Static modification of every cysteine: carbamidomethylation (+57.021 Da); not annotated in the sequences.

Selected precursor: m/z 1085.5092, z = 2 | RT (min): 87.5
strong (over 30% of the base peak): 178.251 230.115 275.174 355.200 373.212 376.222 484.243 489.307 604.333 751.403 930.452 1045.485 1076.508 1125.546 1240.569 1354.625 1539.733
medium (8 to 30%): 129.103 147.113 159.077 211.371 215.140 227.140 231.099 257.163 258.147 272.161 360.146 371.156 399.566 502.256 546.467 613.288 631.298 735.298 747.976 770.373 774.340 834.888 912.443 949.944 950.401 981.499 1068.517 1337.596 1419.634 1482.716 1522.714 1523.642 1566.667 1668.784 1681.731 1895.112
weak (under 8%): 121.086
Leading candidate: SALTEEGKNN[+0.9840]GSTEFDLTQK, probability 99%
PTMs: deamidation on N10 | Elemental formula: C90H144N24O38 | Intensity explained: 85% | Bonds covered: 17 of 19 | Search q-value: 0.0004 | From protein: Large ribosomal subunit protein uL3 (rpl-3, P50880) | Location: 290-309 | Organism: Caenorhabditis elegans | Stretches of unproven order: S1-A2, T13-E14
What each peak is:
129.103	y1-H2O
147.113	y1
159.077	b2
215.140	internal LT
230.115	internal TQ
231.099	internal TE
257.163	y2-H2O
258.147	y2-NH3
272.161	b3
275.174	y2
355.200	b4-H2O
373.212	b4
376.222	y3
484.243	b5-H2O
489.307	y4
502.256	b5
604.333	y5
613.288	b6-H2O
631.298	b6
751.403	y6
770.373	y14++
834.888	y15++
912.443	b9-H2O
930.452	b9
949.944	y17++
981.499	y8
1045.485	b10
1068.517	y9
1076.508	precursor-H2O++
1125.546	y10
1240.569	y11
1337.596	y12-NH3
1354.625	y12
1419.634	b14
1482.716	y13
1522.714	y14-NH3
1539.733	y14
1668.784	y15
1681.731	b16

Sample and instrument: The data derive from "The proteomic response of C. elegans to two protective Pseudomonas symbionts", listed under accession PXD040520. Sample species: Caenorhabditis elegans. Recorded for this sample: material: whole body; genotype: wild type; treatment: Pseudomonas lurida MYb11; time: 12 h post L4 (young adult); medium: peptone-free medium plates. Proteolysis was carried out with trypsin. Precursors were fragmented using HCD; instrument: Orbitrap Fusion Lumos.